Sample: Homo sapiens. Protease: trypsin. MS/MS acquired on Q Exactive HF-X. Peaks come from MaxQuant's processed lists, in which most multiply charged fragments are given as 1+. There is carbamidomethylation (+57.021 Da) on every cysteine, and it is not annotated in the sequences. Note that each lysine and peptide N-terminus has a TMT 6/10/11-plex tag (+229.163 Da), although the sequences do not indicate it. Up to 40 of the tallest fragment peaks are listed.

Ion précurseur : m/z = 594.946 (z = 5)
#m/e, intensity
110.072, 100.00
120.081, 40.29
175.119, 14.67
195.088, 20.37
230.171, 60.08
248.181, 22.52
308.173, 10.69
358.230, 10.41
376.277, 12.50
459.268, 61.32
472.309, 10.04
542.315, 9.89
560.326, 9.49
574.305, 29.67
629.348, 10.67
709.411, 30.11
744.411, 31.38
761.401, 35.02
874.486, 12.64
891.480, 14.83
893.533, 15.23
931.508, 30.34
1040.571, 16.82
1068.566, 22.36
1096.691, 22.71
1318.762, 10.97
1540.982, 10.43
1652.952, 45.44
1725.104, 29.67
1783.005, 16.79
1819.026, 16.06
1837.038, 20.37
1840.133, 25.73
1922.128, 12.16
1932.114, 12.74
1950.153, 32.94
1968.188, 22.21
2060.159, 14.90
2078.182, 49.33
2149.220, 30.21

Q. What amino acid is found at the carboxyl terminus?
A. Residue: arginine (R).

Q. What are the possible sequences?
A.
1) QTTSNLGHLNKPSIQALIHGLNR (secure)

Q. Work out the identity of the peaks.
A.
- 175.119: y(1)
- 709.411: y(6)
- 893.533: y(8)
- 1318.762: y(12)
- 358.230: b(1)
- 560.326: b(3)
- 761.401: b(5)
- 874.486: b(6)
- 931.508: b(7)
- 1068.566: b(8)
- 1652.952: b(11)
- 1837.038: b(13)
- 2078.182: b(15)
- 2149.220: b(16)
- 542.315: b(3)-H2O
- 629.348: b(4)-H2O
- 1819.026: b(13)-H2O
- 1932.114: b(14)-H2O
- 2060.159: b(15)-H2O
- 1040.571: a(8)
- 195.088: int(GH)
- 308.173: int(LGH)
- 472.309: int(NK)
- 110.072: immonium H
- 230.171: tag ion

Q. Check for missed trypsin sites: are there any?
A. There are none.

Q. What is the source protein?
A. 26S proteasome non-ATPase regulatory subunit 14 (PSMD14, O00487), residues 176 to 198.

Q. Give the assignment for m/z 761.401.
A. The m/z 761.401 peak is b(5), meaning the first 5 residues (QTTSN), charge 1+.